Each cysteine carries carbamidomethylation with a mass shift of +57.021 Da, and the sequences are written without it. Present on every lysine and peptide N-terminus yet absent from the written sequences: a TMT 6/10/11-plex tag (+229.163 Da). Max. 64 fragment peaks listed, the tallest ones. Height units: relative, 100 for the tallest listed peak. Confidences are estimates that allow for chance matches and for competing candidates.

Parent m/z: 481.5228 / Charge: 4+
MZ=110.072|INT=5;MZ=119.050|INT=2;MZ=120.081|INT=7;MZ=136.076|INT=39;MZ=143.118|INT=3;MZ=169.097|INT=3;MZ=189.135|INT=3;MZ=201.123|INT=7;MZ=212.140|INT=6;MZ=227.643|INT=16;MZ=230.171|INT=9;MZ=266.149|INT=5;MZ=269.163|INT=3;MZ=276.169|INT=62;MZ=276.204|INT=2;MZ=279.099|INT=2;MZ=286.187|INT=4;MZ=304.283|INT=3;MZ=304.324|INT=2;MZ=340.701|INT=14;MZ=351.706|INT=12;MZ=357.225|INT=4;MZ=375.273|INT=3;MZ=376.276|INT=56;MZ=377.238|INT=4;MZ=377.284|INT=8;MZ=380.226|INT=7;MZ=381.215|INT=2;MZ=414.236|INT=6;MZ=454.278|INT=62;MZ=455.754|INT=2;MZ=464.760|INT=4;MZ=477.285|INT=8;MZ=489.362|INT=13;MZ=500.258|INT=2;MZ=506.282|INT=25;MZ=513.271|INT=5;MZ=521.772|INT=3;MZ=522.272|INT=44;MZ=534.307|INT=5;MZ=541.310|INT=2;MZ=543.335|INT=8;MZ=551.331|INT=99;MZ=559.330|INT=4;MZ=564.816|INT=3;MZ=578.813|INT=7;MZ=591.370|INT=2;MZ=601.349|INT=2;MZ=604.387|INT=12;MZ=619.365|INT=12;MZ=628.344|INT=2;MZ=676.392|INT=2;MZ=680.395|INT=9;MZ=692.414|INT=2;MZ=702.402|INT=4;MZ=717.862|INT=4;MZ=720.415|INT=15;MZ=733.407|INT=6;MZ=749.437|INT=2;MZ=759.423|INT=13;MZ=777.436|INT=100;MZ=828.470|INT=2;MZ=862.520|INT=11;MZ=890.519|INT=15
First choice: ALEHFTDLYDIK (prob. 99%)
Precursor error: +3.4 ppm
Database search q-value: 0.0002
Protein match: Clathrin heavy chain 1 (Cltc, P11442)
Species: Rattus norvegicus
Observed mass: 1922.062 Da
Explained peaks: {"y1 +K": 376.276, "y2 +I": 489.362, "y3 +D": 604.387, "b3 +ALE": 543.335, "b4 +H": 680.395, "b4 2+": 340.701, "b5 2+ +F": 414.236, "b6 2+ +T": 464.760, "b7 2+ +D": 522.272, "b8 2+ +L": 578.813, "b10 2+ +YD": 717.862, "y4-H2O": 749.437, "y5-H2O": 862.520, "b6-H2O 2+": 455.754, "b7-H2O 2+": 513.271, "imm. H": 110.072, "imm. F": 120.081, "imm. Y": 136.076, "tag ion": 230.171}

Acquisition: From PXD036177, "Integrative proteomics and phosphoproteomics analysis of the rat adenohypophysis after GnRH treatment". Taxon: Rattus norvegicus. The sample: material: adenohypophysis; multiplexed conditions: negative control and GnRH (gonadorelin) treated. The enzyme used for digestion was trypsin. Precursors were fragmented using HCD; instrument: Q Exactive HF.